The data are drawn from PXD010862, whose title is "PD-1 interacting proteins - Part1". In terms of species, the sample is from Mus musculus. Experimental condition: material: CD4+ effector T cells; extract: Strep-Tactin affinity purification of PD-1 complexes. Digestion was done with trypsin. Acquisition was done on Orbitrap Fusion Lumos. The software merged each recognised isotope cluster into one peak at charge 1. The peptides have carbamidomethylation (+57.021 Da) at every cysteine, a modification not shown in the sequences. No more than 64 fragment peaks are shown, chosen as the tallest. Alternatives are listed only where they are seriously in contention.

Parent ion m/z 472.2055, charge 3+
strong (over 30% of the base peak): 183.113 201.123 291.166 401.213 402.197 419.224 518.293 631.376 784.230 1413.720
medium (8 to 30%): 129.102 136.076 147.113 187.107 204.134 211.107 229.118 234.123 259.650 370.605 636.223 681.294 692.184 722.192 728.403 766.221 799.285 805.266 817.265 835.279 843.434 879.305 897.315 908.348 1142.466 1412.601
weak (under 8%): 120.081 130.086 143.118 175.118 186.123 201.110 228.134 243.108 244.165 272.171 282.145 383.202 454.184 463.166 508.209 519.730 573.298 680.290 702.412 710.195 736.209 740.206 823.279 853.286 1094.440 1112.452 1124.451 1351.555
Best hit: EVATNSELVQSGK + an iron(III) ion in place of three protons (+52.911 Da) (site open) - 90%
Measured neutral mass: 1413.595 Da
Peak labels: 147.113: y1 +K | 204.134: y2 +G | 291.166: y3 +S | 419.224: y4 +Q | 518.293: y5 +V | 259.650: y5^2 | 631.376: y6 +L | 229.118: b2 +EV | 784.230: b7 | 897.315: b8 +L | 1124.451: b10 +VQ | 129.102: y1-18 | 130.086: y1-17 | 186.123: y2-18 | 187.107: y2-17 | 401.213: y4-18 | 402.197: y4-17 | 201.110: y4-18^2 | 211.107: b2-18 | 282.145: b3-18 | 766.221: b7-18 | 879.305: b8-18 | 201.123: a2 | 228.134: internal VQ